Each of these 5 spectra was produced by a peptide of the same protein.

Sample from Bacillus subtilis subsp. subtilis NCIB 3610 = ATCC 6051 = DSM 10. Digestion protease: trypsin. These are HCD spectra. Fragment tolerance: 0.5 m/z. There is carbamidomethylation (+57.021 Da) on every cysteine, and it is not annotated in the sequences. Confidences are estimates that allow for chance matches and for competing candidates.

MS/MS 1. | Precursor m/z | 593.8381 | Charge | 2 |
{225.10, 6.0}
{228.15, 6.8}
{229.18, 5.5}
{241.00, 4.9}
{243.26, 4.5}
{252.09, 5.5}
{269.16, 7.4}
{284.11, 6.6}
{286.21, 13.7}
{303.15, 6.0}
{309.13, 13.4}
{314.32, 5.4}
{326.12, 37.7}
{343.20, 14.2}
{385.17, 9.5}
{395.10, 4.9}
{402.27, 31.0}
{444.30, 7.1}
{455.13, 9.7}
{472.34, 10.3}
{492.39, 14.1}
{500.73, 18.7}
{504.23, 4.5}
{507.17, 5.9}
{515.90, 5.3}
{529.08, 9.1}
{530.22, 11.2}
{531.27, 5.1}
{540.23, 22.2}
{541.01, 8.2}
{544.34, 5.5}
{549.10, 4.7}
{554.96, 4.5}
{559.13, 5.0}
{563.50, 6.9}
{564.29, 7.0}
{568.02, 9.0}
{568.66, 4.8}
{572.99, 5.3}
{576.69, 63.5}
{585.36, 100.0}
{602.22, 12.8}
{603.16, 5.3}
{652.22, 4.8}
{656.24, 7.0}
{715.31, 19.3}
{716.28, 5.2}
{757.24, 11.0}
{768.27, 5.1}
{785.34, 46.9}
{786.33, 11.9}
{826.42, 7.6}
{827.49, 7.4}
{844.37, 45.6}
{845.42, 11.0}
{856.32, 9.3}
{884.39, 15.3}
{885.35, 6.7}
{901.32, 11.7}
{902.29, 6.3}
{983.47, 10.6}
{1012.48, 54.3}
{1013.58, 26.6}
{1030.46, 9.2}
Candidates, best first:
#1 WRELAEVKR [high]
Ions assigned:
* 286.21 = y2-17
* 303.15 = y2
* 326.12 = b2-17
* 343.20 = b2
* 385.17 = y3-17
* 402.27 = y3
* 444.30 = a3
* 455.13 = b3-17
* 472.34 = b3
* 500.73 = y8^2+
* 602.22 = y5
* 603.16 = y5 13C
* 656.24 = b5
* 715.31 = y6
* 716.28 = y6 13C
* 768.27 = b6-17
* 785.34 = b6
* 786.33 = b6 13C
* 826.42 = y7-18
* 844.37 = y7
* 845.42 = y7 13C
* 884.39 = b7
* 885.35 = b7 13C
* 983.47 = y8-17
* 1012.48 = b8
* 1013.58 = b8 13C

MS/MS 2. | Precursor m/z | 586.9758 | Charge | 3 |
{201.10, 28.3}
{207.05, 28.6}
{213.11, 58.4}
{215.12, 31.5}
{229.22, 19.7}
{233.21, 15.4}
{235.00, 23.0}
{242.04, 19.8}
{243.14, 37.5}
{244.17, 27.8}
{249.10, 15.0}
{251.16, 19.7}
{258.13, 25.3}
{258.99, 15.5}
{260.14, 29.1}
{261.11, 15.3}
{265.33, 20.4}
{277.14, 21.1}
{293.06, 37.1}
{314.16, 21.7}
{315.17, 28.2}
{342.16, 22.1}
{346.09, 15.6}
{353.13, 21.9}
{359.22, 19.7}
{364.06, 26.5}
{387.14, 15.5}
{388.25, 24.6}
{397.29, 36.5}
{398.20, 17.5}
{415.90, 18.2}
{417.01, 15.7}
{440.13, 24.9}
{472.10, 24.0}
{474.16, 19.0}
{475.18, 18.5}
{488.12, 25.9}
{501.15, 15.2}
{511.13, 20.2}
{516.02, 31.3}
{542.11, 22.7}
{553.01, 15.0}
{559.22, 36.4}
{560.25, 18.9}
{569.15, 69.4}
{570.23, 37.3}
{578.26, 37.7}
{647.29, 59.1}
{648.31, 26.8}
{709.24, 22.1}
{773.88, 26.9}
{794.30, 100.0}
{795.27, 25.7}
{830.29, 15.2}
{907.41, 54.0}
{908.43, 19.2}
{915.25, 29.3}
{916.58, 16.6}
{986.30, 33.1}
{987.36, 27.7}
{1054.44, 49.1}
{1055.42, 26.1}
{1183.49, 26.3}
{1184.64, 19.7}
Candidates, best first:
#1 VLEAYEFLFSYHLK [high]
Ions assigned:
* 213.11 = b2
* 243.14 = y2-17
* 260.14 = y2
* 314.16 = a3
* 342.16 = b3
* 397.29 = y3
* 474.16 = b8-18^2+
* 560.25 = y4
* 647.29 = y5
* 648.31 = y5 13C
* 709.24 = y11^2+
* 773.88 = y12^2+
* 794.30 = y6
* 795.27 = y6 13C
* 830.29 = y13^2+
* 907.41 = y7
* 908.43 = y7 13C
* 1054.44 = y8
* 1055.42 = y8 13C
* 1183.49 = y9
* 1184.64 = y9 13C

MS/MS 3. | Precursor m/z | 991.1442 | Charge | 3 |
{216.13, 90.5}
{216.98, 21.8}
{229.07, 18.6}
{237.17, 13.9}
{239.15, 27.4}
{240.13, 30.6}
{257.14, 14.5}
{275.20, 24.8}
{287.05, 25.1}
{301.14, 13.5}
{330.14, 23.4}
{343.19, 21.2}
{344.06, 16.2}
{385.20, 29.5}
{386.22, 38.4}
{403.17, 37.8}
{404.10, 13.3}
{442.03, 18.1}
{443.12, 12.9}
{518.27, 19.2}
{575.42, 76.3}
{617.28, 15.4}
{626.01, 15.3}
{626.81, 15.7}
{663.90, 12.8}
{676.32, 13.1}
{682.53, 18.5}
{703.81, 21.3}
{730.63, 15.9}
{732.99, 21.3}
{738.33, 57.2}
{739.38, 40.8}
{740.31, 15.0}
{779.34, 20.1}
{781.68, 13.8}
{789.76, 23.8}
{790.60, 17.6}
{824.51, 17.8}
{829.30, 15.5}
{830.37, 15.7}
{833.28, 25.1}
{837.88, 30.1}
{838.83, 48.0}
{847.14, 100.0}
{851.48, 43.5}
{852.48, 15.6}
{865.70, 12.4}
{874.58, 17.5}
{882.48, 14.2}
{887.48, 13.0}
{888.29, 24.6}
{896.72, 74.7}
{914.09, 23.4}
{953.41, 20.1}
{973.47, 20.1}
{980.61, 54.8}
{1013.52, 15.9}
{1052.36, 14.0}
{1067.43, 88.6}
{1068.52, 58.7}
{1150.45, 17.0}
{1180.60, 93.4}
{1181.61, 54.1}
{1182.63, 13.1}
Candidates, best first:
#1 TNAGCCLHVHTVNNNVISELYGDQKK [high]
Ions assigned:
* 216.13 = b2
* 257.14 = y2-18
* 275.20 = y2
* 287.05 = b3
* 385.20 = y3-18
* 403.17 = y3
* 404.10 = y3 13C
* 518.27 = y4
* 575.42 = y5
* 732.99 = b13^2+
* 738.33 = y6
* 789.76 = b14^2+
* 837.88 = b15-18^2+
* 847.14 = b15^2+
* 851.48 = y7
* 852.48 = y7 13C
* 887.48 = b16-18^2+
* 896.72 = b16^2+
* 953.41 = b17^2+
* 980.61 = y8
* 1013.52 = b9
* 1067.43 = y9
* 1068.52 = y9 13C
* 1150.45 = b10
* 1180.60 = y10
* 1181.61 = y10 13C

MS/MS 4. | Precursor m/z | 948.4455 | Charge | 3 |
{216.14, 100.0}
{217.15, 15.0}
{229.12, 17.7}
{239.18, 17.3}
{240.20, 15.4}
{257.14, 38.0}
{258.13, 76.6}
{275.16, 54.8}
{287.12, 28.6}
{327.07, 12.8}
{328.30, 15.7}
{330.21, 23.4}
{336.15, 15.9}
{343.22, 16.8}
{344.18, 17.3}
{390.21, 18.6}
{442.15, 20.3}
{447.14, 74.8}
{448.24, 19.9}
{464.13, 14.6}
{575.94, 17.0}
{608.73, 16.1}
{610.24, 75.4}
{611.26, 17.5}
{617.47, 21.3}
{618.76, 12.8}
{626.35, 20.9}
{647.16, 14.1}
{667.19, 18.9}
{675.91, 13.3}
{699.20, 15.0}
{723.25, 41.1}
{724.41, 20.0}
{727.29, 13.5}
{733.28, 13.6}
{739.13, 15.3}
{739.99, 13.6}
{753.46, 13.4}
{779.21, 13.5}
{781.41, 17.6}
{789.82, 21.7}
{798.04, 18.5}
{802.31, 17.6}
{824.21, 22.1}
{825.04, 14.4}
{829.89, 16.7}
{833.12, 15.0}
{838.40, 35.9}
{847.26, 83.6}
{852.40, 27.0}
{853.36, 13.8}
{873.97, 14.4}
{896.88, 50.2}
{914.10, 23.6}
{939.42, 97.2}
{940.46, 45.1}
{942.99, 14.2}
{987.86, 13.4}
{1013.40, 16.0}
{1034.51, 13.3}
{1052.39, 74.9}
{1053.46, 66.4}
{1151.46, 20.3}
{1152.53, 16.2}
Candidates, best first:
#1 TNAGCCLHVHTVNNNVISELYGDQK [high]
Ions assigned:
* 216.14 = b2
* 257.14 = y2-18
* 258.13 = y2-17
* 275.16 = y2
* 287.12 = b3
* 327.07 = b4-17
* 344.18 = b4
* 390.21 = y3
* 447.14 = y4
* 448.24 = y4 13C
* 575.94 = b10^2+
* 610.24 = y5
* 611.26 = y5 13C
* 626.35 = b11^2+
* 647.16 = b6-17
* 675.91 = b12^2+
* 723.25 = y6
* 724.41 = y6 13C
* 733.28 = b13^2+
* 789.82 = b14^2+
* 847.26 = y15^2+ or b15^2+
* 852.40 = y7
* 853.36 = y7 13C
* 896.88 = b16^2+
* 939.42 = y8
* 940.46 = y8 13C
* 1013.40 = b9
* 1034.51 = y9-18 or y18^2+
* 1052.39 = y9
* 1151.46 = y10
* 1152.53 = y10 13C

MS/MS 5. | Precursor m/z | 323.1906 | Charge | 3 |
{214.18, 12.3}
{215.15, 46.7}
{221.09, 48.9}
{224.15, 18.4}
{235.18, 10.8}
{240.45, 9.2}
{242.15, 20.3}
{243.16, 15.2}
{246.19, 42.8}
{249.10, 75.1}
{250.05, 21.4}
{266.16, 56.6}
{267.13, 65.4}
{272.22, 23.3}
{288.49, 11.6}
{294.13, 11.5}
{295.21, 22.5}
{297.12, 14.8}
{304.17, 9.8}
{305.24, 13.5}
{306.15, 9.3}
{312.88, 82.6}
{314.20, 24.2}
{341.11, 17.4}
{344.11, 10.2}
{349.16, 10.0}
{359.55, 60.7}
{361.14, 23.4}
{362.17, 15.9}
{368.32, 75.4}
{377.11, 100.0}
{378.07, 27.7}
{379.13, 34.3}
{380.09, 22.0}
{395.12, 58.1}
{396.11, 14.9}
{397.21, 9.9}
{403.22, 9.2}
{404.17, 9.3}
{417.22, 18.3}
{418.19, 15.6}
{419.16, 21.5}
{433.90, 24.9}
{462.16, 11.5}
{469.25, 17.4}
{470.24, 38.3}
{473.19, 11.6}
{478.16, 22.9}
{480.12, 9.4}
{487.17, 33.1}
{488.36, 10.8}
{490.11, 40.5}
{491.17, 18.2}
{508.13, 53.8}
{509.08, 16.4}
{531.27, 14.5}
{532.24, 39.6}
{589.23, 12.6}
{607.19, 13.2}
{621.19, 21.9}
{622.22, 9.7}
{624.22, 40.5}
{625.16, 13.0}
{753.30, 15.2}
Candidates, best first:
#1 TLEHQLVK [high]
Ions assigned:
* 215.15 = b2
* 246.19 = y2
* 305.24 = b5^2+
* 312.88 = y5^2+
* 344.11 = b3
* 377.11 = y6^2+
* 433.90 = y7^2+
* 487.17 = y4
* 488.36 = y4 13C
* 624.22 = y5
* 625.16 = y5 13C
* 753.30 = y6

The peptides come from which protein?
Methylthioribulose-1-phosphate dehydratase (mtnB, O31668).

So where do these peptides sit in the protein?
WRELAEVKR (8-16), TNAGCCLHVHTVNNNVISELYGDQK (91-115), TNAGCCLHVHTVNNNVISELYGDQKK (91-116), VLEAYEFLFSYHLK (186-199), TLEHQLVK (202-209).

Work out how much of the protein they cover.
The coverage comes to 57 of 209 residues, or 27%.